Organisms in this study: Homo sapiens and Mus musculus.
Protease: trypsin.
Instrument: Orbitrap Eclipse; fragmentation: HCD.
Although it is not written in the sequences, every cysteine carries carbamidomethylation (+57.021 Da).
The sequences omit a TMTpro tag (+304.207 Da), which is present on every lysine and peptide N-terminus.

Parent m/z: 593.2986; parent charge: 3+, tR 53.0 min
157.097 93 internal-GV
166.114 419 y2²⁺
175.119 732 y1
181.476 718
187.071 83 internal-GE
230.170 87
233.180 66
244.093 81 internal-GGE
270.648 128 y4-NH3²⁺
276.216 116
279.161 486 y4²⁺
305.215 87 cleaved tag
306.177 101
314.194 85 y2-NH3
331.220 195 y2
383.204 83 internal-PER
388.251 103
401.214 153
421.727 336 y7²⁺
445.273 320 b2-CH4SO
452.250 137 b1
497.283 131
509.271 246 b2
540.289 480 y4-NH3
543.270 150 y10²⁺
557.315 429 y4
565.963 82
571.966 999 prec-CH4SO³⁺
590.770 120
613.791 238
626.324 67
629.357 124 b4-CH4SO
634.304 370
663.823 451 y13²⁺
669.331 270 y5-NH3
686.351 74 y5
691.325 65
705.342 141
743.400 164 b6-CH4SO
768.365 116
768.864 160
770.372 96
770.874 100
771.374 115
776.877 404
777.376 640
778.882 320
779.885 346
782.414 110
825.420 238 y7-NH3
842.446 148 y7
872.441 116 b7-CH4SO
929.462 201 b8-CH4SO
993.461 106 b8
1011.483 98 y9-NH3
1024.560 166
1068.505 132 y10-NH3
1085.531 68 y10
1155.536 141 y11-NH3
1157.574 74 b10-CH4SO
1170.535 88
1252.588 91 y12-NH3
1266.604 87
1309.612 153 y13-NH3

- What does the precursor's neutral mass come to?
  Multiplying (m/z − 1.00728) by 3 gives a neutral mass of 1776.874 Da.

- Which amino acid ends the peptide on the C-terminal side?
  Residue: arginine (R).

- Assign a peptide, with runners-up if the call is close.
  M[Oxidation]GPSGGEGVEPERR (near certain)

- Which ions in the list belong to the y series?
  y1, y2, y4, y5, y7, y10 and y13.

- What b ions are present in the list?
  b1, b2 and b8.

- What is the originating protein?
  LIM and SH3 domain protein 1 (Lasp1, Q61792, Mus musculus), residues 131 to 144.